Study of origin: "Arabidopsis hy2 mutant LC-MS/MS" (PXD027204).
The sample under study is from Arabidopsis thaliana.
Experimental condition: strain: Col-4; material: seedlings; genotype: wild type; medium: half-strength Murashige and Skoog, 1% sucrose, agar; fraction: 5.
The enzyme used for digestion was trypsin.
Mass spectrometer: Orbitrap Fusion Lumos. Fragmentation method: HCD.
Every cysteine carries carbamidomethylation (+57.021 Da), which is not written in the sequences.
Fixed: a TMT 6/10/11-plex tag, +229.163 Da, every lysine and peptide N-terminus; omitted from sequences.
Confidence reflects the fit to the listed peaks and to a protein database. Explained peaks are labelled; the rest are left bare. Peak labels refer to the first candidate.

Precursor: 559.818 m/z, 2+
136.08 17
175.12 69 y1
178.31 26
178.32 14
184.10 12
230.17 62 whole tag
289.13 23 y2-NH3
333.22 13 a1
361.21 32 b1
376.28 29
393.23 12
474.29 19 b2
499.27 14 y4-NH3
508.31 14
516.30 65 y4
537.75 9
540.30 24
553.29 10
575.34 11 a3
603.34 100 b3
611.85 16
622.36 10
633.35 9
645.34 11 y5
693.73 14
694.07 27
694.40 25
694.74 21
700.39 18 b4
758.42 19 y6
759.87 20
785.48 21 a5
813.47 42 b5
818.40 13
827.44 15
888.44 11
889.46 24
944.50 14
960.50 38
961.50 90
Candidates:
1. MLEPIMR [99%]
Intensity explained: 50%
Cleavages seen: 6 of 6
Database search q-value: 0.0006
Order not fixed by the main ion series: none